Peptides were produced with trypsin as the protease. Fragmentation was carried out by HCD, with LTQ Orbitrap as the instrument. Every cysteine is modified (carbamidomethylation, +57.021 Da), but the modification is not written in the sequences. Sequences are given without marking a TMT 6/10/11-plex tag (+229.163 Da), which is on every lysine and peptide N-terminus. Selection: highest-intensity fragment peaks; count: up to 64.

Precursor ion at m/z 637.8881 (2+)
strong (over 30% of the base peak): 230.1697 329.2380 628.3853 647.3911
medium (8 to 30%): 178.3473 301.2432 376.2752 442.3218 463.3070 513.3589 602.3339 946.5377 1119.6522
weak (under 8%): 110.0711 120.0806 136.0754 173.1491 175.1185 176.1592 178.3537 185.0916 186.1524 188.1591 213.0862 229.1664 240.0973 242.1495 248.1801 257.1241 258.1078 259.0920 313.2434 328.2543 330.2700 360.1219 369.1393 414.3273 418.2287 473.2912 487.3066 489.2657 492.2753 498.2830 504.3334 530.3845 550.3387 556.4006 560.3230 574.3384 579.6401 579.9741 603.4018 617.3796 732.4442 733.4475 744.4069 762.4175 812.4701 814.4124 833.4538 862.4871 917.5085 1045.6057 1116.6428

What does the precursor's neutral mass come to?
The value is 1273.762 Da, the product of (m/z − 1.00728) and 2.

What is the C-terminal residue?
Lysine [K].

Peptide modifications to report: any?
The answer is no.

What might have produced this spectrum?
1) VIADPSSK: 0.99

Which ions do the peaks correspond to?
647.3911 is y4, 230.1697 is whole tag, 628.3853 is b4, 329.2380 is b1, 301.2432 is a1, 442.3218 is b2, 376.2752 is y1, 513.3589 is b3, 946.5377 is y7, 463.3070 is y2, 833.4538 is y6, 762.4175 is y5, 550.3387 is y3, 414.3273 is a2, 213.0862 is int DP, 185.0916 is int PS, 812.4701 is b6, 744.4069 is y5-H2O

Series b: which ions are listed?
b1, b2, b3, b4 and b6.

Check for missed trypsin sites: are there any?
Zero.

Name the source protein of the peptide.
Collagen alpha-1(XII) chain (COL12A1, Q99715, Homo sapiens), residues 2610 to 2617; it is shared, with other genes numbering 1.